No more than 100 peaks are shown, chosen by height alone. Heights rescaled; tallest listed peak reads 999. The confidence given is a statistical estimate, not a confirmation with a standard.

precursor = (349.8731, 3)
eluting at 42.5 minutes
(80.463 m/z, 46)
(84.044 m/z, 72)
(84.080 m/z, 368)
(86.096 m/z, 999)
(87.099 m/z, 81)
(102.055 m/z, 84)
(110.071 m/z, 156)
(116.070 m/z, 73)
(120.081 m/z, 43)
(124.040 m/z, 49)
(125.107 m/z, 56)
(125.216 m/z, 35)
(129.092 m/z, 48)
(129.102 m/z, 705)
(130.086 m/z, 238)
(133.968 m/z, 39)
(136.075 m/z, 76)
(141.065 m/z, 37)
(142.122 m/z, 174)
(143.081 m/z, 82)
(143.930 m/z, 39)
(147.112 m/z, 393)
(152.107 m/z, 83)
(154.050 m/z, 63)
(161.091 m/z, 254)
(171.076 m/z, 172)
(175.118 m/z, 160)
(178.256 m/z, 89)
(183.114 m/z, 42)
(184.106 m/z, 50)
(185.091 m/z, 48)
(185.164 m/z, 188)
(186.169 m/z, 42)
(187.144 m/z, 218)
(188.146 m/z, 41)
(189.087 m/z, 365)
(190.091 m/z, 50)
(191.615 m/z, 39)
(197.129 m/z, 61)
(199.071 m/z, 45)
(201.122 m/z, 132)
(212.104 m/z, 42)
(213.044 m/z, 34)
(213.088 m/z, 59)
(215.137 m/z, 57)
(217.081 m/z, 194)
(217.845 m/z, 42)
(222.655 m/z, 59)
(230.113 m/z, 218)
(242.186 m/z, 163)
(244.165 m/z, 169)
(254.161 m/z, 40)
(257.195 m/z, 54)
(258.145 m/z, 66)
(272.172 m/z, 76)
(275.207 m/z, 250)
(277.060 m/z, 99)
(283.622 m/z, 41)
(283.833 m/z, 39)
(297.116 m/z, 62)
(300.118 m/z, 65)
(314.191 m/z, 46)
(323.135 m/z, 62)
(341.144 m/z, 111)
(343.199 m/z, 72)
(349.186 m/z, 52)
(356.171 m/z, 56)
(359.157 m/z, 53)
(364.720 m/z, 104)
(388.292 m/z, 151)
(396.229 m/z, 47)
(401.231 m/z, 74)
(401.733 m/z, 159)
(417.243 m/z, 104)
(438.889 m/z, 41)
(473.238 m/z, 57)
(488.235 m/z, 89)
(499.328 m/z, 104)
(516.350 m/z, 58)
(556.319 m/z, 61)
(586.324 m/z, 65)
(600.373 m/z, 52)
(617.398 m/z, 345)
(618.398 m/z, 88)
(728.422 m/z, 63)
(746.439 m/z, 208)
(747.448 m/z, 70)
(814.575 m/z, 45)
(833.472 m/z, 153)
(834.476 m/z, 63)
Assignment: LTSETQLKK
Assignment confidence: near certain
Modifications: none; Calculated monoisotopic mass: 1046.5972 Da; Error: +0.3 ppm; Explained intensity: 52%; Cleavages seen: 7 of 8; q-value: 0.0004; Neutral mass: 1046.597 Da; Stretches of unproven order: L1-T2
Ions assigned: y1 = 147.112; y2 = 275.207; y3 = 388.292; y4 = 516.350; y5 = 617.398; y6 = 746.439; y7 = 833.472; y7++ = 417.243; b2 = 215.137; y1-H2O = 129.102; y1-NH3 = 130.086; y2-H2O = 257.195; y4-NH3 = 499.328; y5-NH3 = 600.373; y6-H2O = 728.422; y6-H2O++ = 364.720; b2-H2O = 197.129; a2 = 187.144; internal-ETQ-H2O = 341.144; internal-TQL = 343.199; internal-ETQ = 359.157; imm(E-H2O) = 84.044; imm(K-NH3) = 84.080; imm(L/I) = 86.096; imm(E) = 102.055; imm(L/I) 13C = 87.099; a2 13C = 188.146; y5 13C = 618.398; y6 13C = 747.448; y7 13C = 834.476

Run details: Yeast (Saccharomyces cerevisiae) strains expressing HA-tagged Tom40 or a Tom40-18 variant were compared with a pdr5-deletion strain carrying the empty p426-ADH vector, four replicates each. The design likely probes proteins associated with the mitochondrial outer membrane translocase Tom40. The protease here was trypsin. Precursors were fragmented using HCD.